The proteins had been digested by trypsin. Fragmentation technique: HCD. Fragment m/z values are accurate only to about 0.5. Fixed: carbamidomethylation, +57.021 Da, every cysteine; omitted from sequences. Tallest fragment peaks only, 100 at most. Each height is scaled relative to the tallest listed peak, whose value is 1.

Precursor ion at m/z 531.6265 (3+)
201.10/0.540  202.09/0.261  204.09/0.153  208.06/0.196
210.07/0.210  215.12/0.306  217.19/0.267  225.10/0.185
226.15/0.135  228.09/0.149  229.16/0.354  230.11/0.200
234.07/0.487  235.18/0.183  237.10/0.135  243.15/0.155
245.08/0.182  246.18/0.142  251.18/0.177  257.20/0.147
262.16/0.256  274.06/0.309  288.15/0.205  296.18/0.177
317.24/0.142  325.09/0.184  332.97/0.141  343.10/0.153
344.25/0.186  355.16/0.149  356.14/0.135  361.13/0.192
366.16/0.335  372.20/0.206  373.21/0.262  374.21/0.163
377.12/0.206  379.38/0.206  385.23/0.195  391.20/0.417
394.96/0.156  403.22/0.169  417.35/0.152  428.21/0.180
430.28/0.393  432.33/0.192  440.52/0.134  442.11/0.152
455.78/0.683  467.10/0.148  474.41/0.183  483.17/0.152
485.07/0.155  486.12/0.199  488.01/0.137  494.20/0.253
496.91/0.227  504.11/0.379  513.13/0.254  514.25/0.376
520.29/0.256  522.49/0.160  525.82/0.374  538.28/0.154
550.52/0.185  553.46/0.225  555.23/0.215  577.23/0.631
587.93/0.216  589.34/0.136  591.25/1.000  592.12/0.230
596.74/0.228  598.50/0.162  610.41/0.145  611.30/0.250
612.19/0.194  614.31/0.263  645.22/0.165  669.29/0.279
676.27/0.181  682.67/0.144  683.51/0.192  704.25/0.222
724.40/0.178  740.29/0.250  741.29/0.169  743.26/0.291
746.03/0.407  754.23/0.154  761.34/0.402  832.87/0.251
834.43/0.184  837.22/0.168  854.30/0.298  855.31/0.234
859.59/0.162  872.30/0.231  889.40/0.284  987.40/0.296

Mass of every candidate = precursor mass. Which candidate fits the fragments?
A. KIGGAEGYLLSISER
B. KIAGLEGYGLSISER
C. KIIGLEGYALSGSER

Option B: KIAGLEGYGLSISER. Looking at matched b and y ions, we get 9 for A, 13 for B and 10 for C.

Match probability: 0.99
Fragment assignments:
- b2-NH3, 225.10
- y3, 391.20
- b5, 483.17
- y4, 504.11
- parent-H2O(3+), 525.82
- y5, 591.25
- y5 M+1, 592.12
- b7, 669.29
- y13(2+), 676.27
- y6, 704.25
- y7, 761.34
- b9, 889.40